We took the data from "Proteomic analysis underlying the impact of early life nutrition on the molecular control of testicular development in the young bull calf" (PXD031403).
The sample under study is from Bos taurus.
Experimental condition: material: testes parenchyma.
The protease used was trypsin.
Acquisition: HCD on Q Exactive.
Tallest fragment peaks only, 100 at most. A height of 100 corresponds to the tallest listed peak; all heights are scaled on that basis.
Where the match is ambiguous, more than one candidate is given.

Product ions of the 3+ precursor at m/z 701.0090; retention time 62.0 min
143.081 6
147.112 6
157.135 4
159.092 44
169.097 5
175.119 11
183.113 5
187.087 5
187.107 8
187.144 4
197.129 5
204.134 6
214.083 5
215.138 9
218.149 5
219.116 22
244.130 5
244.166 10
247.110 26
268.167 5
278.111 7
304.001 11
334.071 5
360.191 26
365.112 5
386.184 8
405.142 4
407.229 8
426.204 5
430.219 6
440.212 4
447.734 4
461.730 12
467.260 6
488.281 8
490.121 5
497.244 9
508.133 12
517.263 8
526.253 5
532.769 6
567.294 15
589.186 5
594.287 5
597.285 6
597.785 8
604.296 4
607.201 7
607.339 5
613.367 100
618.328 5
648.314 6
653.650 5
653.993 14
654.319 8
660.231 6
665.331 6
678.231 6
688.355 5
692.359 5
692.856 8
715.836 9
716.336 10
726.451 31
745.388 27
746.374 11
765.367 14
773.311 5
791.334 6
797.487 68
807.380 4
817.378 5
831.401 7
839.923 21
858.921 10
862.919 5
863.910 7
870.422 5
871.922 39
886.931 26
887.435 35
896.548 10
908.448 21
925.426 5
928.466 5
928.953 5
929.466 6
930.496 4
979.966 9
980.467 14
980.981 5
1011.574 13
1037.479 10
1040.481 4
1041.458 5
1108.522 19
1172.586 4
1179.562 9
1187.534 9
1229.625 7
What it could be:
1. AAWGK(cm)VGGHAAEYGAEALER, probability 75%
2. something else, probability 25%
Fragment matches: 175.119 = y_1, 488.281 = y_4, 688.355 = y_6, 745.388 = y_7, 908.448 = y_8, 1037.479 = y_9, 1108.522 = y_10, 1179.562 = y_11, 715.836 = y_14 2+, 765.367 = y_15 2+, 886.931 = y_17 2+, 979.966 = y_18 2+, 653.650 = y_18 3+, 143.081 = b_2, 386.184 = b_4, 461.730 = b_9 2+, 497.244 = b_10 2+, 532.769 = b_11 2+, 597.285 = b_12 2+, 807.380 = b_16 2+, 654.319 = b_6-NH3, 159.092 = W immonium, 597.785 = b_12 2+ 13C, 716.336 = y_14 2+ 13C, 887.435 = y_17 2+ 13C, 980.467 = y_18 2+ 13C